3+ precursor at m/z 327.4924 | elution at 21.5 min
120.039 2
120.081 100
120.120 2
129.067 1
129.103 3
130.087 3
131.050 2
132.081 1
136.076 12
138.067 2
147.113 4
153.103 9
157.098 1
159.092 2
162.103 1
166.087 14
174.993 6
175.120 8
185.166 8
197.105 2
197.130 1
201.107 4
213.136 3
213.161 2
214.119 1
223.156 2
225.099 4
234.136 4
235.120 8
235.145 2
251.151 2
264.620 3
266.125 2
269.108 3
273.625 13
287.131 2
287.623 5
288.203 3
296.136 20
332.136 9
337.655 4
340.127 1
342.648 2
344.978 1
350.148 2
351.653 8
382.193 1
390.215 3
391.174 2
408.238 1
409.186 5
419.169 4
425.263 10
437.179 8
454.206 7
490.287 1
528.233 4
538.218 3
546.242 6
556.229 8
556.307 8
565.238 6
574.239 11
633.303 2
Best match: HPDSHQLF (0.99)
Molecular formula: C44H61N13O13
Monoisotopic mass: 979.4512 Da
Intensity explained: 53%
Backbone bonds with an ion: 6 of 7
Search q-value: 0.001
Protein match: Ras GTPase-activating protein-binding protein 1 (G3BP1, Q13283)
Organism: Homo sapiens
Termini: one end was not made by the enzyme
Stretches of unproven order: H1-P2
What each peak is: imm. F at 120.081; y1+ at 166.087; b5+ at 574.239; b3-H2O+ at 332.136; b5-H2O+ at 556.229; b4+ at 437.179; b6++ at 351.653; b2+ at 235.120; a5+ at 546.242; internal PDSHQ at 565.238; a4+ at 409.186; b5++ at 287.623; b4-H2O+ at 419.169; internal SH at 225.099; internal HQ at 266.125; internal SH-CO at 197.105; b3+ at 350.148; b6-H2O++ at 342.648; internal DSH at 340.127

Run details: Material from Homo sapiens was analysed. Conditions of this sample: strain: HEK293T; material: cells; genotype: Flag-YAP with HA-TAK1 overexpression; extract: anti-Flag immunoprecipitate (YAP). Digestion was done with trypsin. Instrument and fragmentation method: LTQ Orbitrap Elite, HCD.